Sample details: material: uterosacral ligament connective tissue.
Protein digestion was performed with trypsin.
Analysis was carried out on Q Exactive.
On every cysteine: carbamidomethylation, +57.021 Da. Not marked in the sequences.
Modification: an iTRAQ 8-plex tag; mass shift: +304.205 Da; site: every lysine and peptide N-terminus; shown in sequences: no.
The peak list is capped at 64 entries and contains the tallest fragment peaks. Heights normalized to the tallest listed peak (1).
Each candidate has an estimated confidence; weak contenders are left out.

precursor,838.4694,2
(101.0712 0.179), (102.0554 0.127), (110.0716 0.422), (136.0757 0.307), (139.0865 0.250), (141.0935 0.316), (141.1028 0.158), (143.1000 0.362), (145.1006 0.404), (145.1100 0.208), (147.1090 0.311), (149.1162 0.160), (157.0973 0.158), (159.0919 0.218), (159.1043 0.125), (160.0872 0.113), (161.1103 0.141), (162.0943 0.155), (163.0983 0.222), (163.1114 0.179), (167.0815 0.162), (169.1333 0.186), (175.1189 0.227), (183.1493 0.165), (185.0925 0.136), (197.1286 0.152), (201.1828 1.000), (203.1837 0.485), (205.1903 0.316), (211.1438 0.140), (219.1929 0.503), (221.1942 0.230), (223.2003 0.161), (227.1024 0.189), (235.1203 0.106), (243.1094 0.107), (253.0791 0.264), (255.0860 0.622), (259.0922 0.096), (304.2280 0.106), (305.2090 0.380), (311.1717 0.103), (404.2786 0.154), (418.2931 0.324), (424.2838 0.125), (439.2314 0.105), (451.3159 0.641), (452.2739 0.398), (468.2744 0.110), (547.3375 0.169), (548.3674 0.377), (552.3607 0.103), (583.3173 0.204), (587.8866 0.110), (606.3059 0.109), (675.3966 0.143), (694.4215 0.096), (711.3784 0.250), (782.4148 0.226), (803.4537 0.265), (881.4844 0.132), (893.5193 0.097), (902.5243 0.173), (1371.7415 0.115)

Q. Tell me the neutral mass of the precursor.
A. It is 1674.924 Da, since (m/z − 1.00728) × 2 gives that value.

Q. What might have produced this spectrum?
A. FMQAVTGWK
Est. probability: 0.99

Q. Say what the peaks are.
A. [(101.07, "imm(Q)"), (159.09, "imm(W)"), (305.21, "intact tag"), (424.28, "a1+"), (451.32, "y1+"), (452.27, "b1+"), (583.32, "b2+"), (694.42, "y3+"), (711.38, "b3+"), (782.41, "b4+"), (881.48, "b5+")]

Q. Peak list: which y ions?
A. y1 and y3.

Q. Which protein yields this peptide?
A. Angiotensinogen (AGT, P01019), residues 245 to 253.